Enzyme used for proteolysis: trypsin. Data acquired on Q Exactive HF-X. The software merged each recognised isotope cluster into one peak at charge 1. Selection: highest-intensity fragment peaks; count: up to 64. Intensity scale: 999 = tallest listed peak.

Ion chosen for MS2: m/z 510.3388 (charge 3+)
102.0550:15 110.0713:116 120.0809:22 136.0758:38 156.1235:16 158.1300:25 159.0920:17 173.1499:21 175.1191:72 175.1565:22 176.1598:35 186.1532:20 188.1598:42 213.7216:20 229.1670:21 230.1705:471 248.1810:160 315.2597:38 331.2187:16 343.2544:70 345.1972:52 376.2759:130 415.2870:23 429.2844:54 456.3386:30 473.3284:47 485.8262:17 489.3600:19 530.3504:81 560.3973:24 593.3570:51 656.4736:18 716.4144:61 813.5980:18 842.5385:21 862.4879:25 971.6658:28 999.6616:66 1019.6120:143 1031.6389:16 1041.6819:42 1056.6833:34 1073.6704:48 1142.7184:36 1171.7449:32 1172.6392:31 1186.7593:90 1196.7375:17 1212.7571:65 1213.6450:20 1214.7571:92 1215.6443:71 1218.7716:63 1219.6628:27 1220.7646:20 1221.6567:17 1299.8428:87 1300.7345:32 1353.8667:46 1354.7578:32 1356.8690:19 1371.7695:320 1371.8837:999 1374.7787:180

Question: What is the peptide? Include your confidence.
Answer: {"[TMT6plex]-LLK[TMT6plex]GEGPK[TMT6plex]": 0.99}

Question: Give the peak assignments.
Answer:
ion	m/z
y1	376.2759
y2	473.3284
y3	530.3504
y5	716.4144
y6	1073.6704
y7	1186.7593
b1	343.2544
b2	456.3386
b3	813.5980
b5	999.6616
b6	1056.6833
a1	315.2597
a5	971.6658
imm(E)	102.0550
tag ion	230.1705

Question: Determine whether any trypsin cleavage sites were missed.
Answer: Number missed: 1, directly after K3.

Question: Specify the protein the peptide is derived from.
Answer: Cellular retinoic acid-binding protein 2 (CRABP2, P29373), residues 100 to 107.

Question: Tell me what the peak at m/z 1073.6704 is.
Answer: The ion observed at m/z 1073.6704 is y6. It represents the last 6 residues (KGEGPK), charge 1+.

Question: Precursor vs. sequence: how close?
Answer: The calculated m/z comes out at 510.3392, for an error of -0.7 ppm.